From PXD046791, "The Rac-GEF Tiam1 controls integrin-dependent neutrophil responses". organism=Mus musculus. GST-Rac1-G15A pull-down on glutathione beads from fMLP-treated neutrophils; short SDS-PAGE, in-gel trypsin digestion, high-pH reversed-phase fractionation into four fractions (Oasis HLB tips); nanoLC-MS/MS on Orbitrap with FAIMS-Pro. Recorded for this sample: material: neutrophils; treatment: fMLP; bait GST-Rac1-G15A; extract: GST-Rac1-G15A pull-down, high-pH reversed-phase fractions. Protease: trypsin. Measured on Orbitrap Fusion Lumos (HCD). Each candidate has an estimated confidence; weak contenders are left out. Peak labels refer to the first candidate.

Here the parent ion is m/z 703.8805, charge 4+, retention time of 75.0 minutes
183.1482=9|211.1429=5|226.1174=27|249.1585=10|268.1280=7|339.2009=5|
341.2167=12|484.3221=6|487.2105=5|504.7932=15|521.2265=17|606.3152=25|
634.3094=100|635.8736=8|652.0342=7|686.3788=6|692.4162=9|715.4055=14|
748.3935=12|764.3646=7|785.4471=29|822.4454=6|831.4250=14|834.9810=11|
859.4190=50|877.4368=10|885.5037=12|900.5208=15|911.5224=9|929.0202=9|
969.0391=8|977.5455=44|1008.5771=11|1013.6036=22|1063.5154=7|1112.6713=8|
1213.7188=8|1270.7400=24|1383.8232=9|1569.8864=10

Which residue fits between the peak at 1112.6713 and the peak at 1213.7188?
The match is threonine (T): gap 101.0475, residue mass 101.0477.

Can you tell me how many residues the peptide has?
The peptide has 25 residues.

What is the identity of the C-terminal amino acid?
That is arginine (R).

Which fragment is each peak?
y6	715.41
y7 +K(+57.02)	900.52
y8 +L	1013.60
y9 +V	1112.67
y10 +T	1213.72
y11 +G	1270.74
y11²⁺	635.87
y12 +L	1383.82
y12²⁺	692.42
y14 +GE	1569.89
y14²⁺	785.45
y15²⁺ +V	834.98
y16²⁺ +T	885.50
y17²⁺ +S	929.02
y18²⁺ +P	977.55
y18³⁺	652.03
b4	521.23
b5 +L	634.31
b7 +PQ	859.42
y18-NH3²⁺	969.04
a5	606.32
a7	831.43
int. LP-CO	183.15
int. LP	211.14
int. PQ	226.12
int. LPQ	339.20

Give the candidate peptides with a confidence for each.
- RFC(+57.02)GLPQPSTVGELGTVLK(+57.02)NLELAR, probability 0.90

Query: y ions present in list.
y6, y7, y8, y9, y10, y11, y12, y14, y15, y16, y17 and y18.

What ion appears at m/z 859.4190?
The identity of the m/z 859.4190 peak is b7: the first 7 residues (RFCGLPQ), charge 1+.